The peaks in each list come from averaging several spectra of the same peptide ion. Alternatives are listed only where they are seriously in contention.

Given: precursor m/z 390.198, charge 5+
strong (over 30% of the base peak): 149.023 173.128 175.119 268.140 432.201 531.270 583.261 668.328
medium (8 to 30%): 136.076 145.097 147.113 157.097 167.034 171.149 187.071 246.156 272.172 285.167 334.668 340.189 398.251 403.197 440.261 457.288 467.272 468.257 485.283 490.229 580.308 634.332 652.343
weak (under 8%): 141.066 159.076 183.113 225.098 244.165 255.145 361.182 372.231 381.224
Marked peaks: 175.119 -> y1 | 272.172 -> y2 | 432.201 -> y3 | 531.270 -> y4 | 668.328 -> y5 | 334.668 -> y5²⁺ | 403.197 -> y6²⁺ | 490.229 -> y8²⁺ | 583.261 -> y10²⁺ | 285.167 -> b2 | 398.251 -> b3 | 485.283 -> b4 | 255.145 -> y2-NH3 | 268.140 -> b2-NH3 | 381.224 -> b3-NH3 | 467.272 -> b4-H2O | 468.257 -> b4-NH3 | 652.343 -> b6-NH3 | 457.288 -> a4 | 159.076 -> internal GE-CO | 187.071 -> internal GE | 225.098 -> internal SH
Best hit: QRLSPSLGESSHHVC(cam)PR (almost certain, 99%)
PTMs: carbamidomethylation on C15
Molecular formula: C80H131N29O26S
Calculated mass: 1945.9541 Da
Explained intensity: 56%
Bond coverage: 11 of 16
Species: Escherichia coli

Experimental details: Material from Escherichia coli was analysed. The fragments were produced by HCD.